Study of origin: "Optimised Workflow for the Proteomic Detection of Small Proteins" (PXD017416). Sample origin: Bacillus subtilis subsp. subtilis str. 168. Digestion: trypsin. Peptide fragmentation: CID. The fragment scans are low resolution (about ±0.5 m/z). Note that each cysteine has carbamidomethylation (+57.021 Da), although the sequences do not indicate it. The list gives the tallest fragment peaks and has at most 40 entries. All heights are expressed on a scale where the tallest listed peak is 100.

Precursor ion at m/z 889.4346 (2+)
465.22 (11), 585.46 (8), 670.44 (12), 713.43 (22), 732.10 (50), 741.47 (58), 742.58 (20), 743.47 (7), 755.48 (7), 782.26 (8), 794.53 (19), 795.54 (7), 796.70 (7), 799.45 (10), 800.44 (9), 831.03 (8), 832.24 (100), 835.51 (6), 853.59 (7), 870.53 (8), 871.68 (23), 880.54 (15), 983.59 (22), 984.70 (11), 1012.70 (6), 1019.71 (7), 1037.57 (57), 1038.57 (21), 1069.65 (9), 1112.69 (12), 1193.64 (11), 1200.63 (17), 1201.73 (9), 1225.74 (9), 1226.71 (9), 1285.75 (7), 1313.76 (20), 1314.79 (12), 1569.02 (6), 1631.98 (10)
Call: DAELRGVPSSGMICSAK
Match confidence: confident
Share of listed intensity explained: 71%
Backbone bonds with an ion: 10 of 16
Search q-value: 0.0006
Protein match: Putative tRNA-binding protein YtpR (ytpR, O34943)
Position in protein: 157-173
Organism: Bacillus subtilis
Neutral mass: 1776.855 Da
Interpreted peaks:
m/z 465.22: y4
m/z 585.46: b5
m/z 713.43: a7
m/z 732.10: y14^2
m/z 741.47: b7
m/z 742.58: b7 13C
m/z 796.70: y15^2
m/z 832.24: y16^2
m/z 835.51: y8-H2O
m/z 853.59: y8
m/z 880.54: parent-H2O^2
m/z 1012.70: b10
m/z 1019.71: y10-H2O
m/z 1037.57: y10
m/z 1038.57: y10 13C
m/z 1069.65: b11
m/z 1193.64: y12
m/z 1200.63: b12
m/z 1201.73: b12 13C
m/z 1285.75: a13
m/z 1313.76: b13
m/z 1314.79: b13 13C